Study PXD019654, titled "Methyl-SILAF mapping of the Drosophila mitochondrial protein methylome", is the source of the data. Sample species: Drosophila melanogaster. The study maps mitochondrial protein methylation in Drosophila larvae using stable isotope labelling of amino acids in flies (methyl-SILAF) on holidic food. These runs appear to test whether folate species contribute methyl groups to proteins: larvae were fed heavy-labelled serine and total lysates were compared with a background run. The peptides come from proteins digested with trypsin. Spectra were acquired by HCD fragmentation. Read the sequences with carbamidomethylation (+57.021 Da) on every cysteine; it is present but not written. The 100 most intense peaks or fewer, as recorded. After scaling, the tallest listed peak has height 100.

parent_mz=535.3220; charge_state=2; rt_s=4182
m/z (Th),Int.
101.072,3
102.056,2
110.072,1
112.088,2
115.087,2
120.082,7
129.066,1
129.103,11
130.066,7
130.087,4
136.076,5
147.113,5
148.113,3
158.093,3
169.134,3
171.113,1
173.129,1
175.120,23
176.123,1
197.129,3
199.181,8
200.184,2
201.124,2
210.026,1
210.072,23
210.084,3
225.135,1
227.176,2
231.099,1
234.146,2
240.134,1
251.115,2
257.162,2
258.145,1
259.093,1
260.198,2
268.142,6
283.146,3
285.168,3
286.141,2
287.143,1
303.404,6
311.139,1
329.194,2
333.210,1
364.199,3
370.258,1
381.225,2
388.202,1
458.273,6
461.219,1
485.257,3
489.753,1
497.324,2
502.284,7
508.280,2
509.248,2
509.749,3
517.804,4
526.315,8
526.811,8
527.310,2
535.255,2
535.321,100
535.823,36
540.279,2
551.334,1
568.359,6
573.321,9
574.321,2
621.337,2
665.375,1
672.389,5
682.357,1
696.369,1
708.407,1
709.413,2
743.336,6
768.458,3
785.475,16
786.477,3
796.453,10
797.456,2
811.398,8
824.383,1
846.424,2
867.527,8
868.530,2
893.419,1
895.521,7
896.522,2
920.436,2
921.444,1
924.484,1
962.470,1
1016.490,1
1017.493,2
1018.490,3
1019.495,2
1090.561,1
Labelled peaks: {"175.120": "y1", "502.284": "y4", "573.321": "y5", "672.389": "y6", "785.475": "y7", "285.168": "b2", "497.324": "b4", "568.359": "b5", "333.210": "b6++", "796.453": "b7", "895.521": "b8", "158.093": "y1-NH3", "257.162": "y2-NH3", "388.202": "y3-NH3", "485.257": "y4-NH3", "268.142": "b2-NH3", "381.225": "b3-NH3", "551.334": "b5-NH3", "101.072": "a1", "370.258": "a3", "768.458": "a7", "867.527": "a8", "526.315": "p-H2O++", "526.811": "p-NH3++", "535.321": "p++", "112.088": "imm(R-NH3)", "176.123": "y1 iso1", "527.310": "p-NH3++ iso1", "535.823": "p++ iso1", "574.321": "y5 iso1", "786.477": "y7 iso1", "797.456": "b7 iso1", "868.530": "a8 iso1", "896.522": "b8 iso1"}
Putative IDs: {"QRLVAPMVR": "99%"}
Molecular formula: C46H84N16O11S; Precursor mass error: +6.4 ppm; Explained intensity: 60%; Residues the ladder does not order: Q1-R2